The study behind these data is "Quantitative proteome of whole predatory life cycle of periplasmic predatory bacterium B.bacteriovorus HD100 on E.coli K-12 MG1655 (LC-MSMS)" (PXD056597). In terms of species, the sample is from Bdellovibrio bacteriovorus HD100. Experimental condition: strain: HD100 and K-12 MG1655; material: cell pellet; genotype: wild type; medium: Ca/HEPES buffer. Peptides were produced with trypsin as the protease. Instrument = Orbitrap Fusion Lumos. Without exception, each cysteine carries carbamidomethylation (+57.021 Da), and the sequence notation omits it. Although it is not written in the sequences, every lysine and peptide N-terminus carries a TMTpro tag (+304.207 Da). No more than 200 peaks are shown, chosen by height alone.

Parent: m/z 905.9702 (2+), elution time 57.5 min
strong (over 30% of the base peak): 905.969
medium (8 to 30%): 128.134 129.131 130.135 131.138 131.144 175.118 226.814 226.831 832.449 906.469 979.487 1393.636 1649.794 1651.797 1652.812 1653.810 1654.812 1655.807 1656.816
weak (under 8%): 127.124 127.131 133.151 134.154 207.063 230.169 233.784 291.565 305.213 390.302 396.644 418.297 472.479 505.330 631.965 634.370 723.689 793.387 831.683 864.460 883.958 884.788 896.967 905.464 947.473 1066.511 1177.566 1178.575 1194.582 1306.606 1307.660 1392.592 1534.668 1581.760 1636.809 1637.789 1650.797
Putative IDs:
#1 LSETEDSQITLDR (0.99)
Modifications: only the fixed ones; Calculated mass: 1809.9281 Da; Mass error: -1.2 ppm; Intensity explained: 66%; Organism: Bdellovibrio bacteriovorus; Residues the ladder does not order: T4-E5, T10-D12
Peak identities:
127.124	reporter
127.131	reporter
128.134	reporter
129.131	reporter
130.135	reporter
131.138	reporter
131.144	reporter
133.151	reporter
134.154	reporter
175.118	y1
305.213	whole tag
390.302	a1
418.297	b1
505.330	b2
634.370	b3
832.449	y7
864.460	b5
896.967	precursor-18^2
905.969	precursor^2
906.469	precursor^2 M+1
947.473	y8
979.487	b6
1066.511	b7
1177.566	y10
1178.575	y10 M+1
1194.582	b8
1306.606	y11
1307.660	b9
1393.636	y12
1636.809	b12